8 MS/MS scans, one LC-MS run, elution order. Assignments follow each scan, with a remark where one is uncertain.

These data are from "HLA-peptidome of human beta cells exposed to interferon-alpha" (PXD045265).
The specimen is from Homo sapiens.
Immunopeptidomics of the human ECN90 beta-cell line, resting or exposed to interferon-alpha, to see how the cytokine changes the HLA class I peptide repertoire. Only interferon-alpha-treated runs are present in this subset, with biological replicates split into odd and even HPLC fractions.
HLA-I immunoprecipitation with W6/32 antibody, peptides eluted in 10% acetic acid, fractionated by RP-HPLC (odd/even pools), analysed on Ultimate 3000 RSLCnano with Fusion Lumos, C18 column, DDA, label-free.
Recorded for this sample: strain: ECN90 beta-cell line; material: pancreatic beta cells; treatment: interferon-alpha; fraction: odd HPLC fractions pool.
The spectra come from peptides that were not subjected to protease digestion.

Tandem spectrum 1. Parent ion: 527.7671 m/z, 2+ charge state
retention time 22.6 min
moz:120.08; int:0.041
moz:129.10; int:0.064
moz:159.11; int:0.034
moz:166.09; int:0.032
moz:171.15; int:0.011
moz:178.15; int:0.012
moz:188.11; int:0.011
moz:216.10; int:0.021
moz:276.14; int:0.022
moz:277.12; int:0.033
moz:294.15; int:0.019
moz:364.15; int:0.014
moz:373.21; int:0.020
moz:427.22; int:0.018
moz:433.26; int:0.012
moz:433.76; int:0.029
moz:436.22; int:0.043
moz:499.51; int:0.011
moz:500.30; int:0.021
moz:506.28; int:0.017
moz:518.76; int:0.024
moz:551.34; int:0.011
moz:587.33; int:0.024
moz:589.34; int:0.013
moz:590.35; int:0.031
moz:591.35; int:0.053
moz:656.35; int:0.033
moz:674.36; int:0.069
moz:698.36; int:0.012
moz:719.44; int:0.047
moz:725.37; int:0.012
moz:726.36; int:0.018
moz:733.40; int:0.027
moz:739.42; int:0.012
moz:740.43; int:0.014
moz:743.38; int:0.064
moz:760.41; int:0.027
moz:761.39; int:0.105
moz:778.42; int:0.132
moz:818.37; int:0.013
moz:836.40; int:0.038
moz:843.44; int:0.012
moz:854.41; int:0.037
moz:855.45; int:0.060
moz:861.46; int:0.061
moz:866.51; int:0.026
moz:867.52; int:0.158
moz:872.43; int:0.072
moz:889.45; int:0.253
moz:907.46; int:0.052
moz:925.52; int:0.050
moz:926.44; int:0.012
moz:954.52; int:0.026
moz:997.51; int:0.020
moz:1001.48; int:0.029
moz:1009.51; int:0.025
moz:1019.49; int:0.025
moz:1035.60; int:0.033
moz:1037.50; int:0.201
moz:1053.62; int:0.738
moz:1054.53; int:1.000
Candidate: KRSQSSSQF
Estimated confidence: 99%
Other possibilities: none close
Assignments:
120.08,imm(F)
166.09,y1
276.14,y2-H2O
277.12,y2-NH3
294.15,y2
364.15,y3-NH3
436.22,b8-H2O²⁺
500.30,b4
518.76,parent-H2O²⁺
587.33,b5
656.35,b6-H2O
674.36,b6
733.40,a7
743.38,b7-H2O
761.39,b7
861.46,a8
872.43,b8-NH3
889.45,b8
926.44,y8
1054.53,parent

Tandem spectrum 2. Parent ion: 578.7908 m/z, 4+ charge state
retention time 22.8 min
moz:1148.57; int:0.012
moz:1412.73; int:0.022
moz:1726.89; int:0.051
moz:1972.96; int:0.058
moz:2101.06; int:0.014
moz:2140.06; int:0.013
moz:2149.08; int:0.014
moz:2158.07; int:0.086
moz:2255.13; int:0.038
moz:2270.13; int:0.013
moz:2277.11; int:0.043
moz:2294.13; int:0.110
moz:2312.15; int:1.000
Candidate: GPGKMDKGEHRQERRDRPY
Estimated confidence: 90%
Other possibilities: none close
Assignments:
1412.73,y10
1726.89,y13
1972.96,y15
2101.06,y16
2140.06,y17-H2O
2158.07,y17
2255.13,y18
2312.15,parent

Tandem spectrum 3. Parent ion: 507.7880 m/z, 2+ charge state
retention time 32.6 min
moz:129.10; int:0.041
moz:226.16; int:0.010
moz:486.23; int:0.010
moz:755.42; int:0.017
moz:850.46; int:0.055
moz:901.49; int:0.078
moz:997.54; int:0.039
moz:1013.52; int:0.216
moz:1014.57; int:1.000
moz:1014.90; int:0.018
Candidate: REAELRQL
Estimated confidence: 45%
Other possibilities: REAEIRQL [45%]
Assignments, taking the likeliest candidate:
486.23,b4
755.42,b6
1014.57,parent

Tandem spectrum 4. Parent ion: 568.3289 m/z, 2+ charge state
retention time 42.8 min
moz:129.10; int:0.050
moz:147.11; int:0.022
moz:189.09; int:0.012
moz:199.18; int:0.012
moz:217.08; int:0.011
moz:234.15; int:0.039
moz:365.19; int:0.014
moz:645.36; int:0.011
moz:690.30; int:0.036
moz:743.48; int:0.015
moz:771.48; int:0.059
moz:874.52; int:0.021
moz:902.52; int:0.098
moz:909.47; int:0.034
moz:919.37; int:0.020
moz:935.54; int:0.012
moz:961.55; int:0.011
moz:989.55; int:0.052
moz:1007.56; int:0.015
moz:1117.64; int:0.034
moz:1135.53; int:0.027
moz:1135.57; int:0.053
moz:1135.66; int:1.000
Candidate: SLLRTSIMSK
Estimated confidence: 90%
Other possibilities: none close
Assignments:
129.10,y1-H2O
147.11,y1
234.15,y2
365.19,y3
743.48,a7
771.48,b7
874.52,a8
902.52,b8
935.54,y8
961.55,a9
989.55,b9
1135.66,parent

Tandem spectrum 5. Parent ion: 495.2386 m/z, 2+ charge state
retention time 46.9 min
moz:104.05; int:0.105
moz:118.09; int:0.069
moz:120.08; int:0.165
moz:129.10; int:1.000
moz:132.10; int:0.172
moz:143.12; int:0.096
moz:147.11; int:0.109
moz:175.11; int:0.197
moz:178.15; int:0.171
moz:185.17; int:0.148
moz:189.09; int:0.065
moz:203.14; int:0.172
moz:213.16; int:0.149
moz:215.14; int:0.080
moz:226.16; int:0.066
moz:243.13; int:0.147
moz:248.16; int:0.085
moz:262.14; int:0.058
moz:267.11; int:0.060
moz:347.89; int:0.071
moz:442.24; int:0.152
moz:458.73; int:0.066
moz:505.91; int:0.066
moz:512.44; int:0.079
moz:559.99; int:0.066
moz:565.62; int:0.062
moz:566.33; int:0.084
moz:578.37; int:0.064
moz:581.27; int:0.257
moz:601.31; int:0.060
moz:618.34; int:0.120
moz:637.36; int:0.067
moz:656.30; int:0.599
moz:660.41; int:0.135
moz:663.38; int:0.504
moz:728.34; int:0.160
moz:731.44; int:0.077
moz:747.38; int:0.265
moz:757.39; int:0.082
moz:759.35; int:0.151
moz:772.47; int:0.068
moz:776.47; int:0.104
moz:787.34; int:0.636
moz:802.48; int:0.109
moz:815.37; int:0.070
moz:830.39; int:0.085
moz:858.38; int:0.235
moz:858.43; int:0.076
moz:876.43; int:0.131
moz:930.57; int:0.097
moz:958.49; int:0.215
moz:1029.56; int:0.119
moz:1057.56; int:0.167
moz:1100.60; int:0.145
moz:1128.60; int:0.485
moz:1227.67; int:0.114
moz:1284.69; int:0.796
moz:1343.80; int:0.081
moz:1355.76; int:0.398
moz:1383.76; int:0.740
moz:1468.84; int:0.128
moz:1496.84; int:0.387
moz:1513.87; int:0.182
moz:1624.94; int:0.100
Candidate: HETVNFSGV
Estimated confidence: 90%
Other possibilities: none close
Assignments:
118.09,y1
120.08,imm(F)
175.11,y2
262.14,y3
267.11,b2
581.27,b5
728.34,b6
815.37,b7

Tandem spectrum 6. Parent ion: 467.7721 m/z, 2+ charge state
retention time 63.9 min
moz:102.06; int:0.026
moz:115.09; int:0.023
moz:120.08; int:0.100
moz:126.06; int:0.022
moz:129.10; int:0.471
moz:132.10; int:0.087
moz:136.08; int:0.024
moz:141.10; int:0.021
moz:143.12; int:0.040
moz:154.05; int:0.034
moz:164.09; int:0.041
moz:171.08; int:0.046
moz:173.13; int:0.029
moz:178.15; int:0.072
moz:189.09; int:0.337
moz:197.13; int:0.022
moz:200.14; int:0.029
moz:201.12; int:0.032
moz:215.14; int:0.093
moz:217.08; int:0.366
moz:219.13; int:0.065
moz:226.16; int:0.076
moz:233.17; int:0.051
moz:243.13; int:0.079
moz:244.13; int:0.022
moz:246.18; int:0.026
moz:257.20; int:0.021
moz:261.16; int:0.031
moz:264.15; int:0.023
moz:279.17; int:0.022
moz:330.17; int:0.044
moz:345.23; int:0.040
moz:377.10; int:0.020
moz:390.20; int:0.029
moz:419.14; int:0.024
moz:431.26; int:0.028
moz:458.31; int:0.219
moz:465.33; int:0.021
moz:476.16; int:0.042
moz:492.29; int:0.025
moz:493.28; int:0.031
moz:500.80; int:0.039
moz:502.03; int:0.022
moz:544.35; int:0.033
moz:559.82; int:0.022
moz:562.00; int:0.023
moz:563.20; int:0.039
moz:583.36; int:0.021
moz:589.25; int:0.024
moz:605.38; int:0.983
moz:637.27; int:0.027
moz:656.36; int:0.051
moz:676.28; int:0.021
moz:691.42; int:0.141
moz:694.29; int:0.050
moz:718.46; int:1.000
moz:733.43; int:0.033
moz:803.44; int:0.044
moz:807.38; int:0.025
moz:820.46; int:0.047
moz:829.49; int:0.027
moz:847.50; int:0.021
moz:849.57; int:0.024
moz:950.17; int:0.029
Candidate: SEIFLRGI
Estimated confidence: 99%
Other possibilities: none close
Assignments:
102.06,imm(E)
120.08,imm(F)
132.10,y1
189.09,a2
215.14,int EI-CO
217.08,b2
233.17,int IF-CO
243.13,int EI
261.16,int IF
330.17,b3
345.23,y3
390.20,int EIF
458.31,y4
605.38,y5
718.46,y6
803.44,b7
829.49,y7-H2O
847.50,y7

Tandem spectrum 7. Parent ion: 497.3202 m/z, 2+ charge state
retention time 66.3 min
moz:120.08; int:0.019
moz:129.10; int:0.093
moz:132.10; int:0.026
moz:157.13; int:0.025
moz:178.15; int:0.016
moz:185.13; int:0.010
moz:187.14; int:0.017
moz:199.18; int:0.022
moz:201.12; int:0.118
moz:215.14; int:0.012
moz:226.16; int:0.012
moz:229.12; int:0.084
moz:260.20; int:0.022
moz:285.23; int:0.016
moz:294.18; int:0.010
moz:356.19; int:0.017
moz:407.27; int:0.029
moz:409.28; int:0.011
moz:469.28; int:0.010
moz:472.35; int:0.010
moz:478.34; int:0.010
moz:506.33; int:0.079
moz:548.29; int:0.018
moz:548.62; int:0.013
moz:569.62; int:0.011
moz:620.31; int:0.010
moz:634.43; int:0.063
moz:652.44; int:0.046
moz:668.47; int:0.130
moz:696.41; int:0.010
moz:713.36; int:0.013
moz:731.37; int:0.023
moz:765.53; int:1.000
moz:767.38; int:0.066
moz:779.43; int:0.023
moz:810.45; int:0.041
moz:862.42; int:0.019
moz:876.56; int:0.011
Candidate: VEPPVLVKL
Estimated confidence: 99%
Other possibilities: none close
Assignments:
132.10,y1
201.12,a2
229.12,b2
260.20,y2
294.18,int PPV
407.27,int PPVL
409.28,int PVLV
472.35,y4
506.33,int PPVLV
634.43,int PPVLVK
668.47,y6
765.53,y7
876.56,y8-H2O

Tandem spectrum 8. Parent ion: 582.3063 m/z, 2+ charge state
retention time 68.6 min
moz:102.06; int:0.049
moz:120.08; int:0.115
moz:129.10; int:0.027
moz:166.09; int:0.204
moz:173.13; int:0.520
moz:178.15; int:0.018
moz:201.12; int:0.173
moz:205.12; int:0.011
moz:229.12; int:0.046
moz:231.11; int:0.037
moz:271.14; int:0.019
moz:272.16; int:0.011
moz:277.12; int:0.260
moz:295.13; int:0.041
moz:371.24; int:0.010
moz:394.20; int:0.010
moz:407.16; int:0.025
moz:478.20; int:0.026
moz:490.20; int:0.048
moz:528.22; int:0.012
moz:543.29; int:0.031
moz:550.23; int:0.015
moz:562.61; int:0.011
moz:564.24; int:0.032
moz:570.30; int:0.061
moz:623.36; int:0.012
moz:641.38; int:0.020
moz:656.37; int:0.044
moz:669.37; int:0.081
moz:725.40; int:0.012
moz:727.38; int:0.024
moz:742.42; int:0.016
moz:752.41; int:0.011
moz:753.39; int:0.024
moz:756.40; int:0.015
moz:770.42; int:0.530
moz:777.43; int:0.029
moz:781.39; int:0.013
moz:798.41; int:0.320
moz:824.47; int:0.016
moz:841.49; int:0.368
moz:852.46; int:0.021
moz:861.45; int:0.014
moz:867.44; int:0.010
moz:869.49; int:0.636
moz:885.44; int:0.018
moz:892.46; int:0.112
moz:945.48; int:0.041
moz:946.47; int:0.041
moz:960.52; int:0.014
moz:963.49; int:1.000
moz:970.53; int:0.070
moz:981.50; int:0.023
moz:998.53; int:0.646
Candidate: SIADRLNVEF
Estimated confidence: 99%
Other possibilities: none close
Assignments:
102.06,imm(E)
120.08,imm(F)
166.09,y1
173.13,a2
201.12,b2
229.12,int VE
272.16,b3
277.12,y2-H2O
295.13,y2
394.20,y3
543.29,b5
656.37,b6
742.42,a7
752.41,b7-H2O
753.39,b7-NH3
770.42,b7
777.43,y6
841.49,a8
852.46,b8-NH3
869.49,b8
892.46,y7
945.48,y8-H2O
946.47,y8-NH3
963.49,y8
970.53,a9
981.50,b9-NH3
998.53,b9